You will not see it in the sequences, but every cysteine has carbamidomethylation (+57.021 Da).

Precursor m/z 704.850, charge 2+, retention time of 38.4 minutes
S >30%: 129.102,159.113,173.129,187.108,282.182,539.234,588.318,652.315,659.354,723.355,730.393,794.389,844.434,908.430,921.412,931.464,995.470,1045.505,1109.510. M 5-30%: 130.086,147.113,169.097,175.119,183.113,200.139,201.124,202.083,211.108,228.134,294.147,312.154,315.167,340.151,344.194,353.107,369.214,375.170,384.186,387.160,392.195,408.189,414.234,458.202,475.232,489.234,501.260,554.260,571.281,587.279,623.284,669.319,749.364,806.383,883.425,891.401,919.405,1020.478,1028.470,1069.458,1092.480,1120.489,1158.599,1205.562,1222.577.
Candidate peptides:
- VSLNSNAALMNM(+15.99)K, medium
- VSLNSNAALM(+15.99)NMK, very low
Localization is not certain.
Protein: peptidylprolyl isomerase (SMACR_06278, A0A8S9A301)
Residues: 274-286
Species: Sordaria macrospora
Fragment assignments (first sequence):
m/z 147.11: y1
m/z 294.15: y2
m/z 408.19: y3
m/z 539.23: y4
m/z 652.32: y5
m/z 723.36: y6
m/z 794.39: y7
m/z 908.43: y8
m/z 995.47: y9
m/z 1109.51: y10
m/z 1222.58: y11
m/z 187.11: b2
m/z 414.23: b4
m/z 501.26: b5
m/z 129.10: y1-H2O
m/z 130.09: y1-NH3
m/z 344.19: y3-CH4SO
m/z 475.23: y4-CH4SO
m/z 588.32: y5-CH4SO
m/z 659.35: y6-CH4SO
m/z 730.39: y7-CH4SO
m/z 844.43: y8-CH4SO
m/z 891.40: y8-NH3
m/z 931.46: y9-CH4SO
m/z 489.23: y9-H2O 2+
m/z 1045.51: y10-CH4SO
m/z 1092.48: y10-NH3
m/z 1158.60: y11-CH4SO
m/z 1205.56: y11-NH3
m/z 169.10: b2-H2O
m/z 282.18: b3-H2O
m/z 669.32: b7-NH3
m/z 159.11: a2
m/z 173.13: internal SL-CO
m/z 183.11: internal SL-H2O
m/z 200.14: internal LN-CO
m/z 201.12: internal SL
m/z 202.08: internal NS
m/z 228.13: internal LN
m/z 315.17: internal SLN
m/z 387.16: internal NSNA

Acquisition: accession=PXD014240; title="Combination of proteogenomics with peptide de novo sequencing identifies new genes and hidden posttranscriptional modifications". This one is from Sordaria macrospora. Recorded for this sample: strain: R19027 (wild type); genotype: wild type; genome: PRJNA391581; material: mycelium; time: 7 days; medium: BMM liquid medium; method: trypsin digestion, pH 8. The digesting enzyme was trypsin.